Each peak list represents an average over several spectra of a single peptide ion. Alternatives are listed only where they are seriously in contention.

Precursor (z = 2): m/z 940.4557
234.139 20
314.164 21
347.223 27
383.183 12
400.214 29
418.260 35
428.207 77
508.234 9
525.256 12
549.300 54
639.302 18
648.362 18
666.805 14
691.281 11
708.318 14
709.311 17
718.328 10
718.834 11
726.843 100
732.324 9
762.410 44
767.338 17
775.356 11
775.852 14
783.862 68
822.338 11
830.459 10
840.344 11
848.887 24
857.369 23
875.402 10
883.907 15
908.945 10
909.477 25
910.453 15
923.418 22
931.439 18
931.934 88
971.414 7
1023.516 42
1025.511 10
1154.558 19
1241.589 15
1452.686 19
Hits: {"IAENPNSMNFNVMALSK": "99%"}
Theoretical neutral mass: 1878.8968 Da
Residues whose order the peaks leave open: A2-E3, S16-K17
Peaks accounted for: 234.139 = y2, 347.223 = y3, 418.260 = y4, 549.300 = y5, 648.362 = y6, 762.410 = y7, 909.477 = y8, 1023.516 = y9, 1154.558 = y10, 1241.589 = y11, 1452.686 = y13, 726.843 = y13++, 783.862 = y14++, 883.907 = y16++, 314.164 = b3, 428.207 = b4, 525.256 = b5, 639.302 = b6, 857.369 = b8, 971.414 = b9, 718.328 = y13-NH3++, 775.356 = y14-NH3++, 875.402 = y16-NH3++, 508.234 = b5-NH3, 708.318 = b7-H2O, 709.311 = b7-NH3, 840.344 = b8-NH3, 400.214 = a4, 931.439 = precursor-H2O++, 931.934 = precursor-NH3++, 691.281 = int. PNSMNF, 718.834 = y13-NH3++ 13C, 775.852 = y14-NH3++ 13C

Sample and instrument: The sample material stems from Zea mays. Fragment ions were generated by CID.